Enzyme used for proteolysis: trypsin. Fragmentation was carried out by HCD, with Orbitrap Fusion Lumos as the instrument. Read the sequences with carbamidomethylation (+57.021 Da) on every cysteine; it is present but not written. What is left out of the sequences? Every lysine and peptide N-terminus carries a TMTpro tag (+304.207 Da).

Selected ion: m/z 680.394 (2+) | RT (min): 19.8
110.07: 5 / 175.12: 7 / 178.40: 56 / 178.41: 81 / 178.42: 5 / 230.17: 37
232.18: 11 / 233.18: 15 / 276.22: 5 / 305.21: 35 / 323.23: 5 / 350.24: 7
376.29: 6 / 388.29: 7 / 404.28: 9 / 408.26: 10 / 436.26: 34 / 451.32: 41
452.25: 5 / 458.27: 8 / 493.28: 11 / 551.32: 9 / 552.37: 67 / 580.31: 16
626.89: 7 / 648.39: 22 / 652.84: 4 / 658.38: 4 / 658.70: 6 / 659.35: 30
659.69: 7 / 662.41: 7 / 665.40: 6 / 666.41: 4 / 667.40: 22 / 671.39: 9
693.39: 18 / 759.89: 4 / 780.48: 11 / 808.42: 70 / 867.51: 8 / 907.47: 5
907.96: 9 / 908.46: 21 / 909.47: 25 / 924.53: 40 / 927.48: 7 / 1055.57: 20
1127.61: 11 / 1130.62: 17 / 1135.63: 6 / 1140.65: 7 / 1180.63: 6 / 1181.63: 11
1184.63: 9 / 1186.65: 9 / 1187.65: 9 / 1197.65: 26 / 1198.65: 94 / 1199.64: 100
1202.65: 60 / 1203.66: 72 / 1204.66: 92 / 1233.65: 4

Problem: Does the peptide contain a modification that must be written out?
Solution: No modification to report.

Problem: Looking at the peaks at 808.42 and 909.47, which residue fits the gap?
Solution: Between the peaks lies a gap of 101.05, matching threonine (T), for which the residue mass is 101.05.

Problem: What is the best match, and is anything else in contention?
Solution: MGSLDTK - 99%

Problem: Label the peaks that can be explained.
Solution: {"305.21": "cleaved tag", "408.26": "a1", "436.26": "b1", "451.32": "y1", "493.28": "b2", "552.37": "y2", "580.31": "b3", "665.40": "a4", "667.40": "y3", "671.39": "precursor-H2O++", "693.39": "b4", "780.48": "y4", "808.42": "b5", "867.51": "y5", "909.47": "b6", "924.53": "y6"}

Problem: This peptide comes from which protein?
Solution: BRISC and BRCA1-A complex member 1 (BABAM1, Q9NWV8), residues 268 to 274.